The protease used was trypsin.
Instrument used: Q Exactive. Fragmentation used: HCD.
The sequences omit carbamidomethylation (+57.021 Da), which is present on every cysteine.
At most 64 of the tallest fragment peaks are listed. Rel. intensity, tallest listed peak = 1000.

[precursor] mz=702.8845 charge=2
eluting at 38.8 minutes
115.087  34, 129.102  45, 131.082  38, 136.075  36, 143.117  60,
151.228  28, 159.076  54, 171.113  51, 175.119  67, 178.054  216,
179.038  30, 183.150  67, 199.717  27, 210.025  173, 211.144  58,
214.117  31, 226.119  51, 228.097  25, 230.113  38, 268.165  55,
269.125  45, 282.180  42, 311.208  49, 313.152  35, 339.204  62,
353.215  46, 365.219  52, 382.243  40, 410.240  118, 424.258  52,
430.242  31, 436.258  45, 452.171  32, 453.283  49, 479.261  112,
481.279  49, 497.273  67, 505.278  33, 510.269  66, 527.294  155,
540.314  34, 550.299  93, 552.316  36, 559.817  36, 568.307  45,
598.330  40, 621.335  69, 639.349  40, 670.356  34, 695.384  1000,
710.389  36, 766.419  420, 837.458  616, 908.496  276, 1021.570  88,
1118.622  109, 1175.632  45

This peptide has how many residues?
It has 16 residues.

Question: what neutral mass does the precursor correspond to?
Computed: 1403.754 Da. Method: (m/z − 1.00728) × 2.

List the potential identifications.
SAAGPLAAAPAPPSAR
Confidence: 99%

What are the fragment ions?
175.12 -> y1, 430.24 -> y4, 527.29 -> y5, 598.33 -> y6, 695.38 -> y7, 766.42 -> y8, 837.46 -> y9, 908.50 -> y10, 1021.57 -> y11, 1118.62 -> y12, 559.82 -> y12++, 1175.63 -> y13, 159.08 -> b2, 230.11 -> b3, 497.27 -> b6, 568.31 -> b7, 639.35 -> b8, 710.39 -> b9, 510.27 -> y5-NH3, 269.13 -> b4-H2O, 479.26 -> b6-H2O, 550.30 -> b7-H2O, 621.34 -> b8-H2O, 131.08 -> a2, 540.31 -> a7, 183.15 -> internal-PL-CO, 211.14 -> internal-PL, 214.12 -> internal-AAA, 226.12 -> internal-AGP, 268.17 -> internal-GPL, 282.18 -> internal-PLA, 339.20 -> internal-AGPL, 353.22 -> internal-PLAA, 424.26 -> internal-PLAAA